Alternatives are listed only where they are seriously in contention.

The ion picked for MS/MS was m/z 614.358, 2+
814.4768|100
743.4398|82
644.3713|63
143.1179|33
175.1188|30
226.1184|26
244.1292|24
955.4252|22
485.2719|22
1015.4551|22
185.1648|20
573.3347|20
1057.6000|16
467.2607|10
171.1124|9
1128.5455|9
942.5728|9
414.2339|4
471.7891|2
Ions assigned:
m/z 175.1188: y1 +R
m/z 573.3347: y5
m/z 644.3713: y6 +A
m/z 743.4398: y7 +V
m/z 814.4768: y8 +A
m/z 942.5728: y9 +K
m/z 471.7891: y9 2+
m/z 1057.6000: y10 +D
m/z 171.1124: b2 +GI
m/z 414.2339: b4 +DK
m/z 485.2719: b5 +A
m/z 467.2607: b5-H2O
m/z 143.1179: a2
m/z 244.1292: internal-DK
Peptide candidates: {"GIDKAVAAVVER": "near certain, 99%"}
Modified residues: none; Chemical formula: C53H94N16O17; Explained intensity: 81%; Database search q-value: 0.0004; Observed mass: 1226.701 Da

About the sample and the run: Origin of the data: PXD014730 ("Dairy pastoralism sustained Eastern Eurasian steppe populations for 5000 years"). Sample conditions: organism: Homo sapiens (ancient); material: dental calculus; extract: demineralized, SP3 protein extraction. enzyme=trypsin. Recorded on Q Exactive.